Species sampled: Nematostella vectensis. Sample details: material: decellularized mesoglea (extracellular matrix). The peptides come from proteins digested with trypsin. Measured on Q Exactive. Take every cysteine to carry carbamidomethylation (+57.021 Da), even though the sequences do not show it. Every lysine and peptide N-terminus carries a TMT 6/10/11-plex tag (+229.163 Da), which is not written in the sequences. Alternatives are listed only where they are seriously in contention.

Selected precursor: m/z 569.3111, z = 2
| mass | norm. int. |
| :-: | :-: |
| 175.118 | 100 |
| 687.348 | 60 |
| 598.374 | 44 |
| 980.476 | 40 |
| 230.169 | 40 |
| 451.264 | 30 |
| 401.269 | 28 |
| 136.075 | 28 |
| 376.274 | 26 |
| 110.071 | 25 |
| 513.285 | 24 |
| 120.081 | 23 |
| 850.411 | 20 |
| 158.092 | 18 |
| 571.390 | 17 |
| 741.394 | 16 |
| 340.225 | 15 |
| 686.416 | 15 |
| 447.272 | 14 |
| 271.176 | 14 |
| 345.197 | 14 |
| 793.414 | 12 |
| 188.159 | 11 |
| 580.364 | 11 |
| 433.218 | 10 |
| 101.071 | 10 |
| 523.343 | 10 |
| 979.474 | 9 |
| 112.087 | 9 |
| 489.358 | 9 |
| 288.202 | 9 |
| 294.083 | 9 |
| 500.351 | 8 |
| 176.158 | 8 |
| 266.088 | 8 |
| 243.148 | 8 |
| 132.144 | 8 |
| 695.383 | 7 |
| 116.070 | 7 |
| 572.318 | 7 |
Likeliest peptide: DNLDYLR
Posterior probability: 0.98
Elemental formula: C47[13C]4H81N12[15N]O16
Precursor error: +4.2 ppm
Share of listed intensity explained: 46%
Bonds covered: 5 of 6
Measured neutral mass: 1136.608 Da
Order not fixed by the main ion series: N2-L3
Assignments:
- 175.118: y1
- 687.348: b4
- 230.169: tag ion
- 451.264: y3
- 136.075: imm. Y
- 850.411: b5
- 158.092: y1-NH3
- 271.176: y2-NH3
- 345.197: b1
- 793.414: y6
- 112.087: imm. R-NH3
- 288.202: y2
- 572.318: b3